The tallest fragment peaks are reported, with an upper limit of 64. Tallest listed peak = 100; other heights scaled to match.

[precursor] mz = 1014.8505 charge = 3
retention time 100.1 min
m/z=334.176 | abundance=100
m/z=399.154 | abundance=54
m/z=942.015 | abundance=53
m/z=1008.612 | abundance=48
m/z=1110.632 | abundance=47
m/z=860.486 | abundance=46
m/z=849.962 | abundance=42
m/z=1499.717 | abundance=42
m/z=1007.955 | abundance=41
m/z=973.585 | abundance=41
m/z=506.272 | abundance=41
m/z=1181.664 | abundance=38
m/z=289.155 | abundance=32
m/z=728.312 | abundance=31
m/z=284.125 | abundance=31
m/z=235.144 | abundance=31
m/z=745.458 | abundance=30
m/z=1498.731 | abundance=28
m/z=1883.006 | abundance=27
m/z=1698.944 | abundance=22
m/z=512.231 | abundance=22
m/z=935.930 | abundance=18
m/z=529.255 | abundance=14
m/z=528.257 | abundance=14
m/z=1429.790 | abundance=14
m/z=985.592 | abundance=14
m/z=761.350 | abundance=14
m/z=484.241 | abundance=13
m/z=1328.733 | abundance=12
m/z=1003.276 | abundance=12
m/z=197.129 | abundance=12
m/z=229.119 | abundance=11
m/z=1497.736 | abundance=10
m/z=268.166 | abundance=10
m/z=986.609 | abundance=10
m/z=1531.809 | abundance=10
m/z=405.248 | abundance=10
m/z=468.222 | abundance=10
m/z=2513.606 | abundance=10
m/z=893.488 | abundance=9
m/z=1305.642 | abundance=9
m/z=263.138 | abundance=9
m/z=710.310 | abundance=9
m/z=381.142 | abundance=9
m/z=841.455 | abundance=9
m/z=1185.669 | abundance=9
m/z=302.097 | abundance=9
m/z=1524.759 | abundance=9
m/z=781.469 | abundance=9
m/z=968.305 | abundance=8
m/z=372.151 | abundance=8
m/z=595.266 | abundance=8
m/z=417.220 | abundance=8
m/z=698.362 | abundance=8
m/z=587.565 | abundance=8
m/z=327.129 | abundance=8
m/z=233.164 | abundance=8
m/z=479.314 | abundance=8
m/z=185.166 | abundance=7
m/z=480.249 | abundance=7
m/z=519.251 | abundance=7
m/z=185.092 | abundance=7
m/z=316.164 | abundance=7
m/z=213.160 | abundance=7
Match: AVYVPADDLTDPSPATTFAHLDATVVLSR
Chance of being right: 0.90
PTMs: none | Chemical formula: C136H212N34O45 | Error: -1.6 ppm | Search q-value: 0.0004 | Cleavage: one end was not made by the enzyme | Order not fixed by the main ion series: A1-Y3, P5-D11, P14-T16, A23-R29
Annotation: 185.092 [int PS]; 185.166 [int VL-CO]; 197.129 [int VP]; 213.160 [int VL]; 229.119 [int DL]; 235.144 [int VY-CO]; 263.138 [int VY]; 268.166 [int VPA]; 284.125 [int PAD]; 302.097 [int ADD]; 316.164 [b3-H2O]; 334.176 [b3]; 399.154 [int PADD]; 698.362 [b7-H2O]; 745.458 [y7]; 841.455 [y16-NH3(2+)]; 849.962 [y16(2+)]; 860.486 [y8]; 893.488 [y17(2+)]; 942.015 [y18(2+)]; 973.585 [y9]; 1110.632 [y10]; 1181.664 [y11]; 1305.642 [y25(2+)]; 1328.733 [y12]; 1429.790 [y13]; 1698.944 [y16]; 1883.006 [y18]

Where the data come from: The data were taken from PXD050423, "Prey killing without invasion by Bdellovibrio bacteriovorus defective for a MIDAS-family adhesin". Sample details: organism: Escherichia coli prey with Bdellovibrio bacteriovorus predator; strain: B. bacteriovorus HD100 Δbd0875 on E. coli S17-1; material: empty bdelloplasts enriched by Percoll gradient; genotype: predator deletion of bd0875 (MIDAS adhesin). Proteolysis was carried out with trypsin. Fragmentation was carried out by HCD, with Q Exactive as the instrument.